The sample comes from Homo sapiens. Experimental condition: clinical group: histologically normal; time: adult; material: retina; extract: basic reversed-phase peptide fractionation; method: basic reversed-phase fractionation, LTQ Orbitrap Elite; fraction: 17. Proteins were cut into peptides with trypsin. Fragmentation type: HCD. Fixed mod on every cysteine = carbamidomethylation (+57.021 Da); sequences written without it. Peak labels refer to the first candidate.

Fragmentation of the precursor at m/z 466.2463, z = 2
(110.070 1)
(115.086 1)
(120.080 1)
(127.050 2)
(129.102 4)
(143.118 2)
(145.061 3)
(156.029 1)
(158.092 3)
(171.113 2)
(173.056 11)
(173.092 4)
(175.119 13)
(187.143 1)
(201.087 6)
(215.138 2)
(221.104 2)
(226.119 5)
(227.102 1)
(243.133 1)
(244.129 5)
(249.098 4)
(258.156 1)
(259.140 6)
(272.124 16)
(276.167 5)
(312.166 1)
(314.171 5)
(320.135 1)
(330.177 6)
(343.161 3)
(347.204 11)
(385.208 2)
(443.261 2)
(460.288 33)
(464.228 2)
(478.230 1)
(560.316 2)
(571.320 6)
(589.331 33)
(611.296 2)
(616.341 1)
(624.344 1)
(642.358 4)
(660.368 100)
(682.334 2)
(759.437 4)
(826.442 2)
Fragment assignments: 175.119 [y1 +R]; 276.167 [y2 +T]; 347.204 [y3 +A]; 460.288 [y4 +L]; 589.331 [y5 +E]; 660.368 [y6 +A]; 759.437 [y7 +V]; 173.056 [b2 +N[+0.9840]G]; 272.124 [b3 +V]; 343.161 [b4 +A]; 158.092 [y1-NH3]; 258.156 [y2-H2O]; 259.140 [y2-NH3]; 330.177 [y3-NH3]; 443.261 [y4-NH3]; 571.320 [y5-H2O]; 642.358 [y6-H2O]; 156.029 [b2-NH3]; 145.061 [a2]; 244.129 [a3]; 143.118 [VA-CO internal]; 171.113 [VA internal]; 173.092 [AT internal]; 201.087 [AE internal]; 215.138 [EL-CO internal]; 243.133 [EL internal]; 314.171 [AEL internal]; 385.208 [AELA internal]
Candidate: N[+0.9840]GVAELATR
Match confidence: very high, 99%
Mods: deamidation on N1
Monoisotopic mass: 930.4771 Da
Explained intensity: 88%
Backbone bonds with an ion: 7 of 8
From protein: Rod cGMP-specific 3',5'-cyclic phosphodiesterase subunit beta (PDE6B, P35913)
Position in protein: 101-109
Measured neutral mass: 930.478 Da